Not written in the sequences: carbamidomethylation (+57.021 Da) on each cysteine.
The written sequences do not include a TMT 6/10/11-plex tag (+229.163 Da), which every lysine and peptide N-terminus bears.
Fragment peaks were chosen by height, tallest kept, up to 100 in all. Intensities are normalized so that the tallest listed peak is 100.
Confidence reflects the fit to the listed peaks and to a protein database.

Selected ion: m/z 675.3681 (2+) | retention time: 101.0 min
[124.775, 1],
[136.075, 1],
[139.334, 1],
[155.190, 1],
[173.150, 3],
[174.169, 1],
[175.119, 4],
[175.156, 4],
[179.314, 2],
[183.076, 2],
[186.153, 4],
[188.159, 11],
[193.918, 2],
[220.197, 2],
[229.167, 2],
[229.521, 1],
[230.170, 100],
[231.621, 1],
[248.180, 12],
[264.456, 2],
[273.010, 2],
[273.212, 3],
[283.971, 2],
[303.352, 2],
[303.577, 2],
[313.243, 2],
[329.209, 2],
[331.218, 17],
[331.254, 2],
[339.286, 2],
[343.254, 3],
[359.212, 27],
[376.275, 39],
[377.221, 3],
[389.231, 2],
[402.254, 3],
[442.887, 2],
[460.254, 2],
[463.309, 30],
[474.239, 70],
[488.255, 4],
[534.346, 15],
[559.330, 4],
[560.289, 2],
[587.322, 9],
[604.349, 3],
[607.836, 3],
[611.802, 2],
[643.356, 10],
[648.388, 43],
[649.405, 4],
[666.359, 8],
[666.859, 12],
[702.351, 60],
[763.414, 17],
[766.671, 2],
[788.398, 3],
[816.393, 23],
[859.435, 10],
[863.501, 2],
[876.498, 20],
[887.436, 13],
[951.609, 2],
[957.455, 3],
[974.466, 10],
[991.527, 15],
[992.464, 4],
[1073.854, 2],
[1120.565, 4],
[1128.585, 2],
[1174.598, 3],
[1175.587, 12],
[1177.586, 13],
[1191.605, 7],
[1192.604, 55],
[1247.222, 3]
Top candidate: EDLDNASK [99%]
Elemental formula: C51[13C]8H98N12[15N]2O21 | Calculated mass: 1348.7240 Da | Matched intensity: 70% | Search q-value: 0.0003 | Protein match: Tensin-3 (TNS3, Q68CZ2) | Organism: Homo sapiens | Neutral mass: 1348.722 Da | Order not shown by the fragments: none
Ions assigned:
m/z 230.17: whole tag
m/z 331.22: a1
m/z 359.21: b1
m/z 376.28: y1
m/z 463.31: y2
m/z 474.24: b2
m/z 534.35: y3
m/z 559.33: a3
m/z 587.32: b3
m/z 648.39: y4
m/z 666.36: prec-H2O(2+)
m/z 666.86: prec-NH3(2+)
m/z 702.35: b4
m/z 763.41: y5
m/z 788.40: a5
m/z 816.39: b5
m/z 859.44: a6
m/z 876.50: y6
m/z 887.44: b6
m/z 974.47: b7
m/z 991.53: y7

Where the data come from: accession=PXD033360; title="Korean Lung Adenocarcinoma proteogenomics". In terms of species, the sample is from Homo sapiens. Proteogenomic study of lung adenocarcinoma in never-smokers lacking EGFR and ALK alterations, integrating genome, transcriptome and TMT-based proteome and phosphoproteome of tumors and adjacent normal tissue. Tumors were classified into proliferation, immune, angiogenesis and metabolism subgroups with distinct outcomes. Each run is one high-pH fraction of a TMT 10-plex set mixing several patients' samples. Sample details: material: lung tissue; clinical group: never-smoker lung adenocarcinoma without EGFR or ALK alteration; extract: tryptic peptides, high-pH reversed-phase fraction, global proteome; fraction: 12. Protease: trypsin. MS/MS on Q Exactive, fragmentation by HCD.